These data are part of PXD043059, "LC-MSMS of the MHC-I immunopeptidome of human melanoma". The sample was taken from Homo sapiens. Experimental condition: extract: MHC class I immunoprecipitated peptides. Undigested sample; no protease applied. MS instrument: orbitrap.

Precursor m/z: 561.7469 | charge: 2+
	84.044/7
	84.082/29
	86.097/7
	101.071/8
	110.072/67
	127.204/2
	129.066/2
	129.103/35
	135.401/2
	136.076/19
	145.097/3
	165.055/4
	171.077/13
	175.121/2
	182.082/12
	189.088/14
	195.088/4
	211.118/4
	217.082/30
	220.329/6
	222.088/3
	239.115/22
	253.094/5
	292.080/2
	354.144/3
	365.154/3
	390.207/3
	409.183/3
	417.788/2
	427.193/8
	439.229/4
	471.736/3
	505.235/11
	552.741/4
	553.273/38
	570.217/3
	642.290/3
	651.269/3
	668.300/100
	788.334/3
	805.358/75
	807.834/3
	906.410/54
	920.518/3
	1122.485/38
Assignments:
y1 +Y: 182.082
y3 +TR: 439.229
y4 +N: 553.273
y5 +D: 668.300
y6 +H: 805.358
y7 +T: 906.410
b2 +TD: 217.082
b5 +THD: 570.217
y5-NH3: 651.269
y6-NH3: 788.334
a2: 189.088
p-H2O^2: 552.741
p: 1122.485
internal TH-CO: 211.118
internal TH: 239.115
internal HD: 253.094
internal DTH: 354.144
imm H: 110.072
imm Y: 136.076
Rank 1: TDTHDNTRY [99%]
Modifications: none
Calculated monoisotopic mass: 1121.4738 Da
Precursor mass error: +4.9 ppm
Matched intensity: 74%
Bonds covered: 6 of 8
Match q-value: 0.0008
Organism: Homo sapiens
Neutral mass: 1121.479 Da
Order not fixed by the main ion series: T1-D2, T7-R8